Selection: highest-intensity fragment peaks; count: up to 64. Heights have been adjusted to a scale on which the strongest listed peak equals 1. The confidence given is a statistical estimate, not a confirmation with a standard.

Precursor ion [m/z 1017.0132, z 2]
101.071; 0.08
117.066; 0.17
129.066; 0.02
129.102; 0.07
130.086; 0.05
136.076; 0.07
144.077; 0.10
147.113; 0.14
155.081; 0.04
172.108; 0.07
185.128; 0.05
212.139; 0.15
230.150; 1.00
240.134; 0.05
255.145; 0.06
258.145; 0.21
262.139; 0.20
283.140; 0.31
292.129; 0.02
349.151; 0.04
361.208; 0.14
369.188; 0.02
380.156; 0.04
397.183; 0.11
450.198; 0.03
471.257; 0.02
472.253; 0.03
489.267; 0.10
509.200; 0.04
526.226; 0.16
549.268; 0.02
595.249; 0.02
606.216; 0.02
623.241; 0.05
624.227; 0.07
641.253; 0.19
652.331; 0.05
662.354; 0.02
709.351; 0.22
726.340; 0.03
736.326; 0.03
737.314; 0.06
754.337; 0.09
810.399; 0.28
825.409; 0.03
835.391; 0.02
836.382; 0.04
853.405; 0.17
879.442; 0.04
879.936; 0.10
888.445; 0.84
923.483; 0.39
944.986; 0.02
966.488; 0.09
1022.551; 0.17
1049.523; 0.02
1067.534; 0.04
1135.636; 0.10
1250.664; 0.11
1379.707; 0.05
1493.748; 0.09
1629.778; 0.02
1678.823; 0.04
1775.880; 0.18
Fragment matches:
147.113: y1
262.139: y2
361.208: y3
489.267: y4
652.331: y5
709.351: y6
810.399: y7
923.483: y8
1022.551: y9
1135.636: y10
1250.664: y11
1379.707: y12
1493.748: y13
1678.823: y15
1775.880: y16
888.445: y16++
944.986: y17++
258.145: b2
129.102: y1-H2O
130.086: y1-NH3
471.257: y4-H2O
879.442: y16-H2O++
879.936: y16-NH3++
240.134: b2-H2O
117.066: a1
230.150: a2
155.081: internal PG
283.140: internal PGQ
292.129: internal YQ
349.151: internal GYQ
397.183: internal PGQN
450.198: internal TGYQ
526.226: internal PGQNE
641.253: internal PGQNED
101.071: Imm-Q
136.076: Imm-Y
What it could be:
1. [Carbamidomethyl]-SLPGQNEDLVLTGYQVDK, probability 0.80

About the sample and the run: The sample material stems from Homo sapiens. Sample conditions: material: skin stratum corneum (tape strip); clinical group: normal skin. Proteins were subjected to digestion with trypsin. Spectra were acquired by HCD fragmentation; the instrument was Q Exactive.